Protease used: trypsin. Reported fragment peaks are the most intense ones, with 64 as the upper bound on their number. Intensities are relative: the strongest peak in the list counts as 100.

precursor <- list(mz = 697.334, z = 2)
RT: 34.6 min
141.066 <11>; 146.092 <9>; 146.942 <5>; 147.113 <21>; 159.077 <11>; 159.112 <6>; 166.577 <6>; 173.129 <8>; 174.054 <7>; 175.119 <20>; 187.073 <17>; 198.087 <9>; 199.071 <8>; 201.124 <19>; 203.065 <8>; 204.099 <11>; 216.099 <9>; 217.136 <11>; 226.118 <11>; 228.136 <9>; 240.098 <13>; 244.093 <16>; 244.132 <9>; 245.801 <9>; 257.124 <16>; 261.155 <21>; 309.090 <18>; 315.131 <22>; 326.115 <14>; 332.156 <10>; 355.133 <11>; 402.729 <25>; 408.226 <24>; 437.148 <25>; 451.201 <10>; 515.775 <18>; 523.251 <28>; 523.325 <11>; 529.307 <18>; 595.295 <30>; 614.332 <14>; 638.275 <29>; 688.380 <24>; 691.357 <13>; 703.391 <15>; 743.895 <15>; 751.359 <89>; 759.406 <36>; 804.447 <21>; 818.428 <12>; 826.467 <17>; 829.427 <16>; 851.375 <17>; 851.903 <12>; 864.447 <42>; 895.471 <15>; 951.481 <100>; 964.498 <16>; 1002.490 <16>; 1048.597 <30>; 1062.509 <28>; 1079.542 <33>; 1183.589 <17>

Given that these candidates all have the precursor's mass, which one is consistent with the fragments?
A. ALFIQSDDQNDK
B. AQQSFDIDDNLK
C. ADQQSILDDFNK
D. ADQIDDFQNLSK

C fits best.

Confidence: 99%
Fragment assignments: 147.11 y1+, 159.08 a2+, 173.13 internal SI-CO, 187.07 b2+, 198.09 internal QS-H2O, 201.12 internal SI, 216.10 internal QS, 244.09 internal DQ, 244.13 y2-NH3+, 257.12 internal QQ, 261.16 y2+, 315.13 b3+, 408.23 y3+, 523.25 y4+, 595.30 y10-H2O++, 638.28 y5+, 751.36 y6+, 864.45 y7+, 951.48 y8+, 1062.51 y9-NH3+, 1079.54 y9+